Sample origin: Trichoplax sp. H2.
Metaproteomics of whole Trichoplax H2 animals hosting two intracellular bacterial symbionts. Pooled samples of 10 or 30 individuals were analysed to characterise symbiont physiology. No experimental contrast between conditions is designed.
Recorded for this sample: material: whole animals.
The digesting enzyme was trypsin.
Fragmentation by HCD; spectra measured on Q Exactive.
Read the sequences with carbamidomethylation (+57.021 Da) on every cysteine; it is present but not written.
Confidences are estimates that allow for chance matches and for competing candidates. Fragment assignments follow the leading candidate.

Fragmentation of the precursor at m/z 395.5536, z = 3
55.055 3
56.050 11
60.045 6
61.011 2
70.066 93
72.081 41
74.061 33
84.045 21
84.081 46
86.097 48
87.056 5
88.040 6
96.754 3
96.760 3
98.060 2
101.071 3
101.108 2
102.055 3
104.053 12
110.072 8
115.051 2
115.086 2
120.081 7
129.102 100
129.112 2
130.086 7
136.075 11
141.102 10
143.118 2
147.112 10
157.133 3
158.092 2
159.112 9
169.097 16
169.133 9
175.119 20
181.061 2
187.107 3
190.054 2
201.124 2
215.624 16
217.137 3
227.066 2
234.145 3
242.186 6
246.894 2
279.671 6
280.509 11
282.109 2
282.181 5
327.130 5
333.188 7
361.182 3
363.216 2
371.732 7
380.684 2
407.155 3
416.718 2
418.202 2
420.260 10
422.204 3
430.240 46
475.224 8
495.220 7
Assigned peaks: 147.112 y1 +K | 74.061 y1(2+) | 430.240 b4 | 215.624 b4(2+) | 279.671 b5(2+) +K | 129.102 y1-H2O | 130.086 y1-NH3 | 60.045 imm S | 72.081 imm V | 84.081 imm K-NH3 | 101.108 imm K | 104.053 imm M | 120.081 imm F | 129.112 imm R
Candidates, best first:
1. TTARKFVSM(ox)K: 0.70
Observed mass: 1183.639 Da